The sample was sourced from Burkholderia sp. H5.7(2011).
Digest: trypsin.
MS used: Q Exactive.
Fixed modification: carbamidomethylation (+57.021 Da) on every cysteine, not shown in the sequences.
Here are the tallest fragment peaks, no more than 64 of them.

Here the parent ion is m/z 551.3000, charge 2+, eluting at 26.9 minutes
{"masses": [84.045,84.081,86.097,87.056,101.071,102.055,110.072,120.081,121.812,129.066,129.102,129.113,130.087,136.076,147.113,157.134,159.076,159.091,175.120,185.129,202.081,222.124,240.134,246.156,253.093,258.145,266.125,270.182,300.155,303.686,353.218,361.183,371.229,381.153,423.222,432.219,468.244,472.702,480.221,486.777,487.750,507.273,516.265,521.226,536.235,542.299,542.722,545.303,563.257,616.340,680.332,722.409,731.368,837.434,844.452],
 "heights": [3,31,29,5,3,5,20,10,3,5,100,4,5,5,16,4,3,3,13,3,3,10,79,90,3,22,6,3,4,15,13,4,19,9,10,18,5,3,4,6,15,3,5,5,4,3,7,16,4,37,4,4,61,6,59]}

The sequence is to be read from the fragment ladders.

The precursor ion (m/z 551.3000, charge 2+) has a neutral mass of 1100.585 Da.

y ladder from the C-terminus, baseline water + proton = 19.018:
y1 175.120: +156.102 = R
y2 246.156: +71.036 = A
y3 361.183: +115.027 = D
y4 432.219: +71.036 = A
y5 545.303: +113.084 = L/I
y6 616.340: +71.037 = A
y7 731.368: +115.028 = D
y8 844.452: +113.084 = L/I
MH+ exceeds the last y ion by 257.14, corresponding to a gap consistent with E + K, or R + T

Start at 1.007 (a proton) and follow the b series from the N-terminus:
b2 258.145: +257.138 = a gap consistent with E + K, or R + T
b3 371.229: +113.084 = L/I

Sequence with mass gaps: <gap 257.138>LDALADAR. Read L as L or I.

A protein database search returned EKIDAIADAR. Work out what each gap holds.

- EK: calculated 257.138, observed 257.138
Total: 1100.583 Da calculated, 1100.585 Da from the precursor.

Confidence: very strong
What each peak is: {"175.120": "y1", "246.156": "y2", "361.183": "y3", "432.219": "y4", "545.303": "y5", "616.340": "y6", "731.368": "y7", "844.452": "y8", "486.777": "y9^2", "258.145": "b2", "371.229": "b3", "240.134": "b2-H2O", "353.218": "b3-H2O", "468.244": "b4-H2O", "102.055": "a1", "157.134": "internal AI-CO", "185.129": "internal AI", "300.155": "internal IDA", "84.045": "imm E-H2O", "84.081": "imm K-NH3", "86.097": "imm L/I", "129.113": "imm R"}